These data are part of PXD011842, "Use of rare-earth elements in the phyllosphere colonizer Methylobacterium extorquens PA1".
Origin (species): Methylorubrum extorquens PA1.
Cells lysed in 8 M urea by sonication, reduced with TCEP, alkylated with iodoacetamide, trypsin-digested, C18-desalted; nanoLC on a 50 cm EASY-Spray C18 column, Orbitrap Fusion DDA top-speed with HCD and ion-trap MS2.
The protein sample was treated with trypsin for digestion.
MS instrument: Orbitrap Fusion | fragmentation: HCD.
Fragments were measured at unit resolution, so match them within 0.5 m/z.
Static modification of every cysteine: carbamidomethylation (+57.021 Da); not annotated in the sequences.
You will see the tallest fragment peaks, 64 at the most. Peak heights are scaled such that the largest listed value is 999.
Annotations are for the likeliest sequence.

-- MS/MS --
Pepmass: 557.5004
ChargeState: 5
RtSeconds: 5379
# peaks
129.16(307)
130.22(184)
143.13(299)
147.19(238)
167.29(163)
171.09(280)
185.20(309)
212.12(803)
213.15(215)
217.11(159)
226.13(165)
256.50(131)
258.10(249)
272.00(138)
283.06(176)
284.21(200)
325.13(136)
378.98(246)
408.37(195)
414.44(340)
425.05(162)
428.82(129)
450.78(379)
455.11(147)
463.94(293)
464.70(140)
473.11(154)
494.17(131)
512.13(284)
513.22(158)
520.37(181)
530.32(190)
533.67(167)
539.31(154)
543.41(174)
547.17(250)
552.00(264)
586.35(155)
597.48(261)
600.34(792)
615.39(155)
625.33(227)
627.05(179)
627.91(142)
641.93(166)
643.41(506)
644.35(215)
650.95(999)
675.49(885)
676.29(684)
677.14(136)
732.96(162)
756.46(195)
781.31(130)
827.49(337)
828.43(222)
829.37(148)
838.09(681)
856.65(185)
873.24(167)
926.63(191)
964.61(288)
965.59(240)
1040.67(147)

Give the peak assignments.
147.19: y1, 408.37: y3, 539.31: y4, 964.61: y8, 627.05: y10(2+), 675.49: y11(2+), 873.24: y15(2+), 530.32: b5, 643.41: b6, 756.46: b7, 378.98: b7(2+), 827.49: b8, 414.44: b8(2+), 926.63: b9, 463.94: b9(2+), 129.16: y1-18, 625.33: b6-18, 644.35: b6 13C, 828.43: b8 13C

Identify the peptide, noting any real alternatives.
HGFTSLLAVIAPNLPCKPNTLMFNK, 99%

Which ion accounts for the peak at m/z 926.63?
The peak at m/z 926.63 is b9: the first 9 residues (HGFTSLLAV), charge 1+.

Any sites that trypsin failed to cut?
No site was missed.

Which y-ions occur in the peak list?
y1, y3, y4, y8, y10, y11 and y15.

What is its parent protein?
5,6,7,8-tetrahydromethanopterin hydro-lyase (Mchl_2169, B7KXE2), residues 47 to 71.